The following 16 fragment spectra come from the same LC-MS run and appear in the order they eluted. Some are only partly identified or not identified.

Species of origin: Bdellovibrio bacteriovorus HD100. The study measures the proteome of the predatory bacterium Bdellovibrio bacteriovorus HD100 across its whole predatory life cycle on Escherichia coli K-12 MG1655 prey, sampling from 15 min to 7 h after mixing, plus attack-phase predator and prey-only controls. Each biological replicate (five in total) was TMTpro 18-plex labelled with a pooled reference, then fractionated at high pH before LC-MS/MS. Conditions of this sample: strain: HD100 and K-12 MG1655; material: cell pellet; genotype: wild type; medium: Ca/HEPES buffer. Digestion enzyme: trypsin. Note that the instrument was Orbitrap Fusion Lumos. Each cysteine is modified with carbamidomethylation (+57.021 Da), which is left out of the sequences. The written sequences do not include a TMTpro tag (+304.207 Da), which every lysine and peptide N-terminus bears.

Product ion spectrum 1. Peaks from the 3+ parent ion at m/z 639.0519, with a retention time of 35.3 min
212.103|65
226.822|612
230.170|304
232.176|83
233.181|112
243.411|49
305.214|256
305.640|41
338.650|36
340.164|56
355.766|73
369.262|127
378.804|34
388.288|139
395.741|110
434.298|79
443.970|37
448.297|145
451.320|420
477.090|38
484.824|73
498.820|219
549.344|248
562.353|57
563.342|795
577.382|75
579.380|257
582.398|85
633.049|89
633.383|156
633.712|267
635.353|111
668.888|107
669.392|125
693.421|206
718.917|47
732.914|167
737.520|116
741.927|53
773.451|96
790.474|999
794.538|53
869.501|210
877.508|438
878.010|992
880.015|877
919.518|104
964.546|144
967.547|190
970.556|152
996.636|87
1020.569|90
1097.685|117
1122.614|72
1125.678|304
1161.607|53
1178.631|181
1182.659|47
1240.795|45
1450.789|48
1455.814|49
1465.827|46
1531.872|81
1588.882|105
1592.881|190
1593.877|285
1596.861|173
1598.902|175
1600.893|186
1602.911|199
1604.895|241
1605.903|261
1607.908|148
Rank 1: KGTTEPNQK
ID confidence: 0.99
PTMs: only the fixed ones
Formula: C65[13C]21H146N16[15N]6O25
Calculated mass: 1914.1356 Da
Cleavages seen: 8 of 8
Peak labels: {"451.320": "y1", "579.380": "y2", "693.421": "y3", "790.474": "y4", "395.741": "y4^2", "919.518": "y5", "1020.569": "y6", "1178.631": "y8", "737.520": "b1", "369.262": "b1^2", "794.538": "b2", "448.297": "b3^2", "996.636": "b4", "498.820": "b4^2", "1125.678": "b5", "563.342": "b5^2", "668.888": "b7^2", "732.914": "b8^2", "434.298": "y1-NH3", "562.353": "y2-NH3", "773.451": "y4-NH3", "1161.607": "y8-NH3", "1097.685": "a5", "633.049": "parent-H2O^3", "633.383": "parent-NH3^3", "340.164": "internal PNQ", "305.214": "tag ion", "633.712": "parent-NH3^3 13C", "669.392": "b7^2 13C"}

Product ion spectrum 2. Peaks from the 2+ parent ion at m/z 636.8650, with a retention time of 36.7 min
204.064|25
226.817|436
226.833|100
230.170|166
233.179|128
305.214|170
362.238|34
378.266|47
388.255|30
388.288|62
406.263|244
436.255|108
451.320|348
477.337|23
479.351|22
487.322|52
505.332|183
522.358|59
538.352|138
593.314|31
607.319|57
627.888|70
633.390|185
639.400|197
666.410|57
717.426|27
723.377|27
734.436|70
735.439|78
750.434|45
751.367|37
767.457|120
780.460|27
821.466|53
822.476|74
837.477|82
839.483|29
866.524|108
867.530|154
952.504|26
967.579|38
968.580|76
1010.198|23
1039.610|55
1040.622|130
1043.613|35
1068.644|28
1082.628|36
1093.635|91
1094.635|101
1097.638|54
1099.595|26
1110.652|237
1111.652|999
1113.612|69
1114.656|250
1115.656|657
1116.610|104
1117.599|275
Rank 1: MGNGSAK
ID confidence: 0.90
PTMs: only the fixed ones
Formula: C41[13C]14H95N11[15N]4O16S
Calculated mass: 1271.7153 Da
Cleavages seen: 5 of 6
Peak labels: {"451.320": "y1", "522.358": "y2", "666.410": "y4", "780.460": "y5", "837.477": "y6", "436.255": "b1", "607.319": "b3", "751.367": "b5", "505.332": "y2-NH3", "723.377": "a5", "305.214": "tag ion"}
Probably co-isolated: TVASASK (2+), giving y2 538.352, b5 734.436, y5 767.457, b6 821.466, y6 866.524

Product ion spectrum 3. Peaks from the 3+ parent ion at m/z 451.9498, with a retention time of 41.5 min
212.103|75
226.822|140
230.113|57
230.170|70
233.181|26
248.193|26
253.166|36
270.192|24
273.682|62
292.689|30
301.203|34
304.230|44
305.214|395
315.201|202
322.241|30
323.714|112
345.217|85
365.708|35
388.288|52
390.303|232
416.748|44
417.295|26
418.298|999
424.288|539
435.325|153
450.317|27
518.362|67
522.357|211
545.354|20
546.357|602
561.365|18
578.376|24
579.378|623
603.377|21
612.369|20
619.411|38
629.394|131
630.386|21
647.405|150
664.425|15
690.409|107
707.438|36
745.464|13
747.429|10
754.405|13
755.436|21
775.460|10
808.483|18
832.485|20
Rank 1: IQTQGAK
ID confidence: 0.99
PTMs: only the fixed ones
Formula: C47[13C]14H106N12[15N]4O17
Calculated mass: 1352.8273 Da
Cleavages seen: 5 of 6
Peak labels: {"522.357": "y2", "579.378": "y3", "707.438": "y4", "808.483": "y5", "418.298": "b1", "546.357": "b2", "647.405": "b3", "775.460": "b4", "832.485": "b5", "253.166": "y2-NH3^2", "561.365": "y3-H2O", "690.409": "y4-NH3", "629.394": "b3-H2O", "390.303": "a1", "518.362": "a2", "619.411": "a3", "212.103": "internal QT-H2O", "230.113": "internal QT", "305.214": "tag ion"}

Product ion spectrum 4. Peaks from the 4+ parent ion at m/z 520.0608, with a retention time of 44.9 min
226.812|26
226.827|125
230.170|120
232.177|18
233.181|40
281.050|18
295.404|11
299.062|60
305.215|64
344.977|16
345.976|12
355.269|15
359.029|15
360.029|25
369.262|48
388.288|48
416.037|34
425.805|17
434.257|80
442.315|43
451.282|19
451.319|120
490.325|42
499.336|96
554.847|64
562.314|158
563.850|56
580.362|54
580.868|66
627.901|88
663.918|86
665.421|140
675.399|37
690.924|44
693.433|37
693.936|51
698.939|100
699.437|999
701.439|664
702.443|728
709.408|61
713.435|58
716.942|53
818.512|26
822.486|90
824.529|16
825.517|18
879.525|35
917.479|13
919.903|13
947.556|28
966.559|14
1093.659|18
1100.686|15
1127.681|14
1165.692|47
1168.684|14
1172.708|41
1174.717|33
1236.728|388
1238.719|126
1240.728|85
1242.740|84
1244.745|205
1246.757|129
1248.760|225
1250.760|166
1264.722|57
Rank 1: EQINQYNKK
ID confidence: 0.90
PTMs: only the fixed ones
Formula: C74[13C]21H156N18[15N]6O26
Calculated mass: 2076.2149 Da
Cleavages seen: 7 of 8
Peak labels: {"451.319": "y1", "442.315": "y2^2", "499.336": "y3^2", "580.868": "y4^2", "822.486": "y8^2", "434.257": "b1", "562.314": "b2", "675.399": "b3", "305.215": "tag ion"}

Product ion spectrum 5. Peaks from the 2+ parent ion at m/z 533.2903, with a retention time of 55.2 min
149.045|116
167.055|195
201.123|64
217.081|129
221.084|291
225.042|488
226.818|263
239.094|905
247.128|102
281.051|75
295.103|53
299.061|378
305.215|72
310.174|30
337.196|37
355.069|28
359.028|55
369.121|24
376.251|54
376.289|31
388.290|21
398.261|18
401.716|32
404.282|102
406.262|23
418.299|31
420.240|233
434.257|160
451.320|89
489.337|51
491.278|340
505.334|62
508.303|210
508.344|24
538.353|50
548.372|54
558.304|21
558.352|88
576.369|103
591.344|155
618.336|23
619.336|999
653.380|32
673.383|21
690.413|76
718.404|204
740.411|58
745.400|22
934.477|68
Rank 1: DAQVTDL
ID confidence: 0.95
PTMs: only the fixed ones
Formula: C39[13C]7H77N9[15N]2O17
Calculated mass: 1064.5674 Da
Cleavages seen: 6 of 6
Peak labels: {"247.128": "y2", "420.240": "b1", "491.278": "b2", "619.336": "b3", "718.404": "b4", "934.477": "b6", "591.344": "a3", "690.413": "a4", "305.215": "tag ion"}

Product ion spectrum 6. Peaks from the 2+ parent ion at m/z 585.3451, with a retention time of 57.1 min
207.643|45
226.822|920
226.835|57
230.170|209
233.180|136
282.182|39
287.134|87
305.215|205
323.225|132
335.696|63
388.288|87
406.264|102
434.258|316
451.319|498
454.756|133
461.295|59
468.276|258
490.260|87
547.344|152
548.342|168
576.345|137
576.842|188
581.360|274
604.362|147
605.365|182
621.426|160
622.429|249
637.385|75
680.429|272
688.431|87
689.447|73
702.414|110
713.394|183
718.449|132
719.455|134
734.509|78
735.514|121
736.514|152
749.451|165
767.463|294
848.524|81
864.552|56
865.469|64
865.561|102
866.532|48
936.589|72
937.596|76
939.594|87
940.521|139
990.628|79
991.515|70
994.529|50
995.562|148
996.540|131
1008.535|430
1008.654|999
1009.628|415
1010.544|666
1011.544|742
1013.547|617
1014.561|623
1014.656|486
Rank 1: YLVSVER
ID confidence: 0.99
PTMs: only the fixed ones
Formula: C47[13C]7H89N11[15N]2O15
Calculated mass: 1168.6777 Da
Cleavages seen: 6 of 6
Peak labels: {"490.260": "y4", "702.414": "y6", "468.276": "b1", "581.360": "b2", "680.429": "b3", "767.463": "b4", "866.532": "b5", "995.562": "b6", "287.134": "y2-NH3", "749.451": "b4-H2O", "848.524": "b5-H2O", "576.345": "parent-H2O^2", "305.215": "tag ion", "576.842": "parent-H2O^2 13C"}

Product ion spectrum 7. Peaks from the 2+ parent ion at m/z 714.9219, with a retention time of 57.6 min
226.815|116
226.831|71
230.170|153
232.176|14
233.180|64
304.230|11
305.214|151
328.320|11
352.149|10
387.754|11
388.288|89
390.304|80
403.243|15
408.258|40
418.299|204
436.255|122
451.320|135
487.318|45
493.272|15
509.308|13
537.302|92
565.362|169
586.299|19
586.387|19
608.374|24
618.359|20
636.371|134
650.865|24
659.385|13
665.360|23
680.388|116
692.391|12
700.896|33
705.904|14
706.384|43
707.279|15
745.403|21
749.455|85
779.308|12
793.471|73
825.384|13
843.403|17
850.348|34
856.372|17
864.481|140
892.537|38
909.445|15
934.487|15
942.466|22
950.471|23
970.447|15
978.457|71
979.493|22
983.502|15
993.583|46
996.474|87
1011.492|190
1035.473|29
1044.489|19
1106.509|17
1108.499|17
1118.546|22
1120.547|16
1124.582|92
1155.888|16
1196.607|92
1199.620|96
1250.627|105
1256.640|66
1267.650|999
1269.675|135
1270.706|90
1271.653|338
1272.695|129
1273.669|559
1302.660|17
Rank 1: MTVIDNK
ID confidence: 0.99
PTMs: only the fixed ones
Formula: C50[13C]14H111N11[15N]4O18S
Calculated mass: 1427.8303 Da
Cleavages seen: 6 of 6
Peak labels: {"451.320": "y1", "565.362": "y2", "680.388": "y3", "793.471": "y4", "892.537": "y5", "993.583": "y6", "436.255": "b1", "537.302": "b2", "636.371": "b3", "749.455": "b4", "864.481": "b5", "618.359": "b3-H2O", "408.258": "a1", "509.308": "a2", "608.374": "a3", "305.214": "tag ion"}

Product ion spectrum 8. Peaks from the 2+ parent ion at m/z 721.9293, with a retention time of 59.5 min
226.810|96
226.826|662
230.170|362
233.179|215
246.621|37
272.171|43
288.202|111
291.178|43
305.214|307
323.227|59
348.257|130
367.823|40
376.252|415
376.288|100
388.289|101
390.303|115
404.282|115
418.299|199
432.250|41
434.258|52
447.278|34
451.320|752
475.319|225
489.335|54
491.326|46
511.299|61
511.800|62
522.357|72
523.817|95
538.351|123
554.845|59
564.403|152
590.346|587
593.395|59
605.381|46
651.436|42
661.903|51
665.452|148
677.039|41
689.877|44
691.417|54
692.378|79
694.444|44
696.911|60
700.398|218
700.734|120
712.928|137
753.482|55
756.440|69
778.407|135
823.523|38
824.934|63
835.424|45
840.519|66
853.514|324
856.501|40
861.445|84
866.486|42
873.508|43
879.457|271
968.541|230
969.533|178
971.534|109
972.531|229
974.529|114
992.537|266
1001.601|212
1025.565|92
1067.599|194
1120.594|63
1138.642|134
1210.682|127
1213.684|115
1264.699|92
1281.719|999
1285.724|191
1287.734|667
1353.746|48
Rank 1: AVDMGTIK
ID confidence: 0.99
PTMs: only the fixed ones
Formula: C51[13C]14H113N11[15N]4O18S
Calculated mass: 1441.8460 Da
Cleavages seen: 6 of 7
Peak labels: {"451.320": "y1", "564.403": "y2", "665.452": "y3", "853.514": "y5", "968.541": "y6", "1067.599": "y7", "376.252": "b1", "475.319": "b2", "590.346": "b3", "778.407": "b5", "879.457": "b6", "992.537": "b7", "861.445": "b6-H2O", "974.529": "b7-H2O", "348.257": "a1", "712.928": "parent-H2O^2", "305.214": "tag ion"}

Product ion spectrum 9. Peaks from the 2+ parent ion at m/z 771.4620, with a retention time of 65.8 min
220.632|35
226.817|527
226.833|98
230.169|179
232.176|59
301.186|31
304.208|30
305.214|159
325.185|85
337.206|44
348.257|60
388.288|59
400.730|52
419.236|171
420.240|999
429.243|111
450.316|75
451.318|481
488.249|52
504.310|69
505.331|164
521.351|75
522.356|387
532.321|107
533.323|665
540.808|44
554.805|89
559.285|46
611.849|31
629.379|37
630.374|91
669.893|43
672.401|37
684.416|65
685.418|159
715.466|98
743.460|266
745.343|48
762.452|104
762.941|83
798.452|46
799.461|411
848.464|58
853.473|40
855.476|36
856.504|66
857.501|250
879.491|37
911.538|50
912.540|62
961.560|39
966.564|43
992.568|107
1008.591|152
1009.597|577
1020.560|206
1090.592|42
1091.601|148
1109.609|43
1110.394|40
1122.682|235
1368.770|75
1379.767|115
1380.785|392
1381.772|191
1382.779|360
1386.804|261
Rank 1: DLPINYAK
ID confidence: 0.75
Also possible: DIPINYAK [0.20]
The I/L forms fit the peaks equally well.
Peak labels, assuming the first: {"451.318": "y1", "522.356": "y2", "685.418": "y3", "799.461": "y4", "912.540": "y5", "1009.597": "y6", "1122.682": "y7", "420.240": "b1", "533.323": "b2", "630.374": "b3", "743.460": "b4", "857.501": "b5", "1020.560": "b6", "1091.601": "b7", "992.568": "y6-NH3", "505.331": "a2", "715.466": "a4", "762.452": "parent-H2O^2", "762.941": "parent-NH3^2", "325.185": "internal PIN", "488.249": "internal PINY", "559.285": "internal PINYA", "305.214": "tag ion"}

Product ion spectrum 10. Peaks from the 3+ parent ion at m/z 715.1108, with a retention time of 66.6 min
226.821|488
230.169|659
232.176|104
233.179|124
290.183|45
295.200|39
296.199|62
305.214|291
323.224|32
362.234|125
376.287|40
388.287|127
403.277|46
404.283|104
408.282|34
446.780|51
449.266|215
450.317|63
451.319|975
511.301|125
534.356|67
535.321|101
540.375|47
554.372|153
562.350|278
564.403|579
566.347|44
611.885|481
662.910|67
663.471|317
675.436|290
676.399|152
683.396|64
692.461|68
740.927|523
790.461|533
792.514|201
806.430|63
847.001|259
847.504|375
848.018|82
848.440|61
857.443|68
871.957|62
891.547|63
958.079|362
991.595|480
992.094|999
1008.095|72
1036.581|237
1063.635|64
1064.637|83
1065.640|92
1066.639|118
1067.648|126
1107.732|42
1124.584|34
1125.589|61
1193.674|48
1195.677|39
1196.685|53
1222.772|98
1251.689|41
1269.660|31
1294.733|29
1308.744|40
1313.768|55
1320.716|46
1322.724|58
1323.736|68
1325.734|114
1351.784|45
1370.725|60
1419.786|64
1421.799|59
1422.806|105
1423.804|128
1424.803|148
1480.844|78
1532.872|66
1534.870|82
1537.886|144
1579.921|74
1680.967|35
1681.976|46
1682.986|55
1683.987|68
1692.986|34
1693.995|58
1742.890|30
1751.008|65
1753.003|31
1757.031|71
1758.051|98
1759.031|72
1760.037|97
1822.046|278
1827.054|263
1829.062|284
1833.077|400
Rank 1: GSLLKDEEVIK
ID confidence: 0.99
PTMs: only the fixed ones
Formula: C78[13C]21H170N16[15N]6O28
Calculated mass: 2142.3082 Da
Cleavages seen: 10 of 10
Peak labels: {"451.319": "y1", "564.403": "y2", "663.471": "y3", "792.514": "y4", "1036.581": "y6", "891.547": "y10^2", "362.234": "b1", "449.266": "b2", "562.350": "b3", "675.436": "b4", "1107.732": "b5", "554.372": "b5^2", "1222.772": "b6", "611.885": "b6^2", "676.399": "b7^2", "1480.844": "b8", "740.927": "b8^2", "1579.921": "b9", "790.461": "b9^2", "1692.986": "b10", "847.001": "b10^2", "534.356": "a3", "305.214": "tag ion", "847.504": "b10^2 13C", "1693.995": "b10 13C"}

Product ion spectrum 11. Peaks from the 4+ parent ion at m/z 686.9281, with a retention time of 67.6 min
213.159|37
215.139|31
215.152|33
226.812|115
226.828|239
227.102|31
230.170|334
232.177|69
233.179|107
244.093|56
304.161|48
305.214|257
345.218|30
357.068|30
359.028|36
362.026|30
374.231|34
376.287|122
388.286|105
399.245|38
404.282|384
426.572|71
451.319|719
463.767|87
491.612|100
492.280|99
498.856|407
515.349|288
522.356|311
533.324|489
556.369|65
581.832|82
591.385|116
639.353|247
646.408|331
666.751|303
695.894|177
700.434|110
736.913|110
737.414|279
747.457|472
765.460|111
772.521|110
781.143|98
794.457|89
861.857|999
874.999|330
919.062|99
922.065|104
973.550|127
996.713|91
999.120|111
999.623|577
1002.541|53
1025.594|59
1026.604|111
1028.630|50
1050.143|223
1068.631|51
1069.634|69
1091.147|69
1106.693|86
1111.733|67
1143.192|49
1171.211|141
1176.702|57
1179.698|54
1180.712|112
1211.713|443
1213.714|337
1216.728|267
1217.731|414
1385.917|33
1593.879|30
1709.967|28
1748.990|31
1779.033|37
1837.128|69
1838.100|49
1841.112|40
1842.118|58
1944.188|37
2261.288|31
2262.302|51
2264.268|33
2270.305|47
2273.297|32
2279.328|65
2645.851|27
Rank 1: VEITPEIDKDIKK
ID confidence: 0.99
PTMs: only the fixed ones
Formula: C100[13C]28H218N20[15N]8O35
Calculated mass: 2743.6842 Da
Cleavages seen: 9 of 12
Peak labels: {"451.319": "y1", "996.713": "y3", "498.856": "y3^2", "1111.733": "y4", "556.369": "y4^2", "772.521": "y5^2", "515.349": "y5^3", "591.385": "y7^3", "999.623": "y9^2", "666.751": "y9^3", "1050.143": "y10^2", "700.434": "y10^3", "1106.693": "y11^2", "1171.211": "y12^2", "781.143": "y12^3", "404.282": "b1", "533.324": "b2", "646.408": "b3", "747.457": "b4", "973.550": "b6", "1748.990": "b10", "874.999": "b10^2", "765.460": "b12^3", "1068.631": "b7-H2O", "376.287": "a1", "215.139": "internal IT", "227.102": "internal PE", "1002.541": "internal PEIDKD", "305.214": "tag ion", "1069.634": "b7-H2O 13C"}

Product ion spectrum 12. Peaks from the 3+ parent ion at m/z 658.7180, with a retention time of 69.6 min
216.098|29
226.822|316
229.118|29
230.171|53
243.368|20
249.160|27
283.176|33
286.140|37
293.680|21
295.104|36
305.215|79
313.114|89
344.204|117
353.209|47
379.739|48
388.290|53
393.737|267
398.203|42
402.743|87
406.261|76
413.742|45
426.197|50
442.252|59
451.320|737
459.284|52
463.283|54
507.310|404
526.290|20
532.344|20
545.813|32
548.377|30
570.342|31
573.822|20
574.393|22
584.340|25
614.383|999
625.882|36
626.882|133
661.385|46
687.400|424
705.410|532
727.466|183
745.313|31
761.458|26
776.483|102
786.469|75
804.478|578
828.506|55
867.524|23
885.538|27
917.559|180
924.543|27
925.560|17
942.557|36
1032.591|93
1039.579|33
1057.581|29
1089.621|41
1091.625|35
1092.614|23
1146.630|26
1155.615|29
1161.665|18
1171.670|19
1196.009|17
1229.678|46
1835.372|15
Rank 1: TTPTVLDGGTLYK
ID confidence: 0.99
PTMs: only the fixed ones
Formula: C77[13C]14H150N16[15N]4O27
Calculated mass: 1973.1330 Da
Cleavages seen: 11 of 12
Peak labels: {"451.320": "y1", "614.383": "y2", "727.466": "y3", "885.538": "y5", "942.557": "y6", "1057.581": "y7", "406.261": "b1", "507.310": "b2", "705.410": "b4", "804.478": "b5", "917.559": "b6", "1032.591": "b7", "1146.630": "b9", "867.524": "y5-H2O", "924.543": "y6-H2O", "1039.579": "y7-H2O", "687.400": "b4-H2O", "786.469": "b5-H2O", "1229.678": "b10-H2O", "776.483": "a5", "216.098": "internal GGT", "229.118": "internal LD", "286.140": "internal LDG", "526.290": "internal PTVLD", "305.215": "tag ion"}

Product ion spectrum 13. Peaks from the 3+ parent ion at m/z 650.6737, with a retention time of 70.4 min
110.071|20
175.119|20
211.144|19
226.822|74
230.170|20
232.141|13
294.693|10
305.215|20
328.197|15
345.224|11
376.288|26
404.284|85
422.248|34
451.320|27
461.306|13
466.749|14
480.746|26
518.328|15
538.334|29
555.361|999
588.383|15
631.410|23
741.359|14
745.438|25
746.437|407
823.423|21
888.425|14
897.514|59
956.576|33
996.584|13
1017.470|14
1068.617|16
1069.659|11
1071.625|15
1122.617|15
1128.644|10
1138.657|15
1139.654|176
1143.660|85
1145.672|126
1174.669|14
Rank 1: ECFFEPTFHK
ID confidence: 0.90
PTMs: only the fixed ones
Formula: C79[13C]14H134N16[15N]4O23S
Calculated mass: 1949.0003 Da
Cleavages seen: 5 of 9
Peak labels: {"451.320": "y1", "588.383": "y2", "294.693": "y2^2", "741.359": "b3", "888.425": "b4", "1017.470": "b5", "110.071": "imm. H", "305.215": "tag ion"}
Probably co-isolated: VGGIDPLIGR (2+), giving y1 175.119, y2 232.141, y3 345.224, b2 461.306, b3 518.328, y5 555.361, b4 631.410, b5 746.437, y9 897.514, b7 956.576, b8 1069.659

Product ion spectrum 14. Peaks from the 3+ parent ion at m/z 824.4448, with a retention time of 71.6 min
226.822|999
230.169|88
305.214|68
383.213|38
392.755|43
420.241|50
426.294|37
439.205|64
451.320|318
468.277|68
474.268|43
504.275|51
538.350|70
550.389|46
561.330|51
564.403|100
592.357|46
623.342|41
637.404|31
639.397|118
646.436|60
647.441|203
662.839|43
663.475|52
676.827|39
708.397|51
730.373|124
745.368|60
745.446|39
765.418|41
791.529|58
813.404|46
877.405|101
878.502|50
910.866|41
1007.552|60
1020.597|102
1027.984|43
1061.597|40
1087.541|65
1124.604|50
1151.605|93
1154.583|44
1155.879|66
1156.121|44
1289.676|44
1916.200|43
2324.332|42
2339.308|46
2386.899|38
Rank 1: YFDM(ox)PLQHVNDQVLK
ID confidence: 0.99
PTMs: oxidation on M4
Formula: C100[13C]14H177N23[15N]4O31S
Calculated mass: 2470.3176 Da
Cleavages seen: 10 of 14
Peak labels: {"451.320": "y1", "564.403": "y2", "663.475": "y3", "791.529": "y4", "1020.597": "y6", "468.277": "b1", "730.373": "b3", "877.405": "b4", "1087.541": "b6", "676.827": "b8^2", "813.404": "b4-CH4SO", "1151.605": "b7-CH4SO", "305.214": "tag ion"}

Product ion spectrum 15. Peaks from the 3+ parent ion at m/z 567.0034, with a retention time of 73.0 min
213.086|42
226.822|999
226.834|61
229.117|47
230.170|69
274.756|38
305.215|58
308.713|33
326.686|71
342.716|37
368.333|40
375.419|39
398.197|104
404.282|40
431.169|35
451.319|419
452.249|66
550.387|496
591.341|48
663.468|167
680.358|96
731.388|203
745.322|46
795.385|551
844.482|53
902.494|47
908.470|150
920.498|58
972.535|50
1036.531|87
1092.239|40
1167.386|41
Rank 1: M(ox)DLDLQIVK
ID confidence: 0.99
PTMs: oxidation on M1
Formula: C63[13C]14H133N13[15N]4O22S
Calculated mass: 1697.9883 Da
Cleavages seen: 7 of 8
Peak labels: {"451.319": "y1", "550.387": "y2", "663.468": "y3", "452.249": "b1", "680.358": "b3", "795.385": "b4", "908.470": "b5", "1036.531": "b6", "731.388": "b4-CH4SO", "972.535": "b6-CH4SO", "229.117": "internal DL", "305.215": "tag ion"}

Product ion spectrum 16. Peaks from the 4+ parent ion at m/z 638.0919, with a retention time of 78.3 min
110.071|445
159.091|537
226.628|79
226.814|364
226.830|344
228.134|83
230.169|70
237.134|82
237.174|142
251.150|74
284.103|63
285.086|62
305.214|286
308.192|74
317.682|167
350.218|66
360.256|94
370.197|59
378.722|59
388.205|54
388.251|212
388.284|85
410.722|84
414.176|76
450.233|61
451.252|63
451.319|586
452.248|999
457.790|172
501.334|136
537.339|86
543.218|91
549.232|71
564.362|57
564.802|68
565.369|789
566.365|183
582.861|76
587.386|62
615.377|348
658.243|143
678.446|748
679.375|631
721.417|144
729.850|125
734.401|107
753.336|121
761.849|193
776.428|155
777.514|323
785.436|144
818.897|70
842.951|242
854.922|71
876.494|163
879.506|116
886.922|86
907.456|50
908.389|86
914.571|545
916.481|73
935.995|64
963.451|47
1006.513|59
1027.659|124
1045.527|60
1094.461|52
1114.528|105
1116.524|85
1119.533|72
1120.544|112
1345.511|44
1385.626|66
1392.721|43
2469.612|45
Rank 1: M(ox)INWDEFEHIHVINK
ID confidence: 0.99
PTMs: oxidation on M1
Formula: C104[13C]14H179N25[15N]4O31S
Calculated mass: 2548.3394 Da
Cleavages seen: 10 of 14
Peak labels: {"451.319": "y1", "678.446": "y3", "777.514": "y4", "914.571": "y5", "457.790": "y5^2", "1027.659": "y6", "582.861": "y7^2", "785.436": "y10^2", "842.951": "y11^2", "935.995": "y12^2", "452.248": "b1", "679.375": "b3", "1385.626": "b8", "761.849": "b9^2", "886.922": "b11^2", "776.428": "y10-H2O^2", "501.334": "b2-CH4SO", "615.377": "b3-CH4SO", "916.481": "b5-CH4SO", "963.451": "b5-NH3", "1045.527": "b6-CH4SO", "753.336": "b9-NH3^2", "537.339": "a2", "228.134": "internal IN", "237.134": "internal HV", "251.150": "internal HI", "350.218": "internal IHV", "414.176": "internal FEH", "543.218": "internal EFEH", "110.071": "imm. H", "159.091": "imm. W", "305.214": "tag ion"}